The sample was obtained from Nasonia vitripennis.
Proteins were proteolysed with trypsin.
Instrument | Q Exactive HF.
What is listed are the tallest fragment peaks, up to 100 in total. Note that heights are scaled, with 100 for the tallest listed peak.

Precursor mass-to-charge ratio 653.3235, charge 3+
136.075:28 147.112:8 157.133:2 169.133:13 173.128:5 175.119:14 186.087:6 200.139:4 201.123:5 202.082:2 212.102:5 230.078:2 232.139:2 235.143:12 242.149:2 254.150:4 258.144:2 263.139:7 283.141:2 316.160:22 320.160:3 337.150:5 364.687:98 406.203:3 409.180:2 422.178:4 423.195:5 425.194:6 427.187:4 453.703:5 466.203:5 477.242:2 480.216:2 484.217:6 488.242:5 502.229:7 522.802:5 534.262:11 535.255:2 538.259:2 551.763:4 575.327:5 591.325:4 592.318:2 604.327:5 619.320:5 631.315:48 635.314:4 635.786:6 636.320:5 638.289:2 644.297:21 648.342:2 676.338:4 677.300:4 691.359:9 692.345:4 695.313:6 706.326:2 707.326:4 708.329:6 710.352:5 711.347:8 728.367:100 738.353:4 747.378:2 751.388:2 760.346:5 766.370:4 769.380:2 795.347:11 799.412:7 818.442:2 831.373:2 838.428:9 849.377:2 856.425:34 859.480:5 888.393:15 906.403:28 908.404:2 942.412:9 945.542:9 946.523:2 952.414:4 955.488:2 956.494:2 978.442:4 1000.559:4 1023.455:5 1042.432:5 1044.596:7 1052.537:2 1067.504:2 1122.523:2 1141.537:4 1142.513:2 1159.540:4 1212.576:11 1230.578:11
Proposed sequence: GASGPGGPGGPGGPVGAPPGAGSSR
Reliability: very high
Mods: none
Molecular formula: C81H128N28O29
Calculated monoisotopic mass: 1956.9402 Da
Mass error: +4.3 ppm
Intensity explained: 61%
Backbone bonds with an ion: 15 of 24
Source protein: Eukaryotic translation initiation factor 4H (100114300, A0A7M7HDG2)
Species: Nasonia vitripennis
Labelled peaks:
175.119: y1
406.203: y4
477.242: y5
534.262: y6
631.315: y7
316.160: y7++
728.367: y8
364.687: y8++
799.412: y9
856.425: y10
955.488: y11
1052.537: y12
766.370: y19++
427.187: b6
484.217: b7
638.289: b9
695.313: b10
849.377: b12
906.403: b13
1159.540: b16
1230.578: b17
710.352: y8-H2O
711.347: y8-NH3
838.428: y10-H2O
409.180: b6-H2O
466.203: b7-H2O
677.300: b10-H2O
831.373: b12-H2O
888.393: b13-H2O
1141.537: b16-H2O
1212.576: b17-H2O
186.087: internal GAG
212.102: internal GPG
254.150: internal GPV
283.141: internal PGAG
423.195: internal PGGPGG
956.494: y11 isotope